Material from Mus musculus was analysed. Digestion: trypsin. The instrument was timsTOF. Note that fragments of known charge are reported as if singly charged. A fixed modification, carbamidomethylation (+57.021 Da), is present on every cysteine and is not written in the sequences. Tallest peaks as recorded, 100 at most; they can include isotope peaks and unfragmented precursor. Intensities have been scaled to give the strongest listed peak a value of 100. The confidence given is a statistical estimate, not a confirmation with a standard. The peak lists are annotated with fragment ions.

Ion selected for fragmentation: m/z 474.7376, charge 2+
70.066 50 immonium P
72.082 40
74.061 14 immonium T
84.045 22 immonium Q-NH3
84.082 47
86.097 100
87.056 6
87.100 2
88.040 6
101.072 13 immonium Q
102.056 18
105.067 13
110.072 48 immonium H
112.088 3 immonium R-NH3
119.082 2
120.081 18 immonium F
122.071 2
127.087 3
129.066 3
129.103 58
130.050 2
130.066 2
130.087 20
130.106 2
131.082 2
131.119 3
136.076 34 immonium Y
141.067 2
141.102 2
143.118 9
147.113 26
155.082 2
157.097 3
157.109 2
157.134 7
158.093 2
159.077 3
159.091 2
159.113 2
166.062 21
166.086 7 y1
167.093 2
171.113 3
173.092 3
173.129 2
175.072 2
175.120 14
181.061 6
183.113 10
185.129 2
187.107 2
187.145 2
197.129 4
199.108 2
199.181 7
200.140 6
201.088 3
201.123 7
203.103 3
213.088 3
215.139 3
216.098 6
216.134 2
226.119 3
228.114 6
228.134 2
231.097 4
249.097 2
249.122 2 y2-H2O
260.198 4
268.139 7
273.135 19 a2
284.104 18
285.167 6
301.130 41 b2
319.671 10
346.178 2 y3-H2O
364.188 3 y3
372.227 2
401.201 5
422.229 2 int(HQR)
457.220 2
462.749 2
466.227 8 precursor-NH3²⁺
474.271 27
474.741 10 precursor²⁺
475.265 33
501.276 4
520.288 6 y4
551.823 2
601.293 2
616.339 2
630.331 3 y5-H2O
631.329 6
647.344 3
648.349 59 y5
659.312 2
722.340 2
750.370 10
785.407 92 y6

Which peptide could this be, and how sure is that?
YHQRPTF 95%